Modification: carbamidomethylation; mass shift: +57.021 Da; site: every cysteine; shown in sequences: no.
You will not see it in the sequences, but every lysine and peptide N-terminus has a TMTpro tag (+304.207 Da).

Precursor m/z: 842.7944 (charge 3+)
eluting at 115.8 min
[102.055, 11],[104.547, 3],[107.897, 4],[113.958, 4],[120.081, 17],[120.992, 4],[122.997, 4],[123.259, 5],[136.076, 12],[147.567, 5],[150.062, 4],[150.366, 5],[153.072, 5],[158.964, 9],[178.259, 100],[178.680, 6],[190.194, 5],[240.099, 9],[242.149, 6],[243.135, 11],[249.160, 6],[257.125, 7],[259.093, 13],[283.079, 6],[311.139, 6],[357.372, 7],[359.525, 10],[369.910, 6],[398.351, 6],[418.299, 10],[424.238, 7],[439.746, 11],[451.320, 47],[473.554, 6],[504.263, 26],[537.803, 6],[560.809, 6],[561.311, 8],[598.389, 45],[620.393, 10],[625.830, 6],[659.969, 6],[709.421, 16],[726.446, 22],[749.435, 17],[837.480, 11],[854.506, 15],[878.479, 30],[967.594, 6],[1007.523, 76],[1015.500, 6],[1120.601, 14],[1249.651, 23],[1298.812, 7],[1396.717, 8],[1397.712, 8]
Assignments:
451.320,y1
598.389,y2
726.446,y3
854.506,y4
967.594,y5
418.299,b1
620.393,b3
749.435,b4
878.479,b5
1007.523,b6
1120.601,b7
1249.651,b8
1396.717,b9
709.421,y3-NH3
837.480,y4-NH3
242.149,int. IQ
243.135,int. EI
257.125,int. QQ
259.093,int. EE
311.139,int. FY
102.055,Imm-E
120.081,Imm-F
136.076,Imm-Y
1397.712,b9 isotope
Assignment: ITTEEEIEFYIQQFK
Conf.: firm
Mods: only the fixed ones
Molecular formula: C105[13C]14H182N20[15N]4O35
Backbone bonds with an ion: 13 of 14
From protein: Bifunctional epoxide hydrolase 2 (Ephx2, P34914)
Species: Mus musculus
Observed mass: 2525.361 Da
Order not shown by the fragments: none

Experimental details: This one is from Mus musculus. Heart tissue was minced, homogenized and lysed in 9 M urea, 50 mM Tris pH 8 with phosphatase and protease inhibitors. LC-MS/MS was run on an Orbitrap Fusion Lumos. Sample details: material: heart. Peptides were generated by digestion with trypsin. Tandem mass spectra were obtained on Orbitrap Fusion Lumos by means of HCD fragmentation.